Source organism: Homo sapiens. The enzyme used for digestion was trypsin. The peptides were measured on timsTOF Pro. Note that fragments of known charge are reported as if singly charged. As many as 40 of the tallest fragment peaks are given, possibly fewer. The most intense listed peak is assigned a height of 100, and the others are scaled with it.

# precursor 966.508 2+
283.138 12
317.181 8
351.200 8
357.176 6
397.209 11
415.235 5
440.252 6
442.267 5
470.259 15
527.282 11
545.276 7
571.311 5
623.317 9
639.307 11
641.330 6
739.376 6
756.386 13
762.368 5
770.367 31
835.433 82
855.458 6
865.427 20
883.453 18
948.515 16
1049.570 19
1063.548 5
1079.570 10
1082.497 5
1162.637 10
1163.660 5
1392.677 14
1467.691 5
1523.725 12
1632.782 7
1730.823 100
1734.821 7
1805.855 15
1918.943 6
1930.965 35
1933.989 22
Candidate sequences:
* [Delta:H(2)C(2)]-LATQSNEITIPVTFESR | fairly confident
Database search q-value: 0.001; Protein match: Heat shock protein beta-1 (HSPB1, P04792); Location: 172-188; Taxon: Homo sapiens; Order not shown by the fragments: L1-Q4, P11-V12, T13-R17
Fragment matches:
int NEI 357.18
b4 440.25
b5 527.28
b6-H2O 623.32
y5 639.31
b6 641.33
b7 770.37
y7 835.43
a8 855.46
b8 883.45
y8 948.52
y9 1049.57
b10-H2O 1079.57
y10 1162.64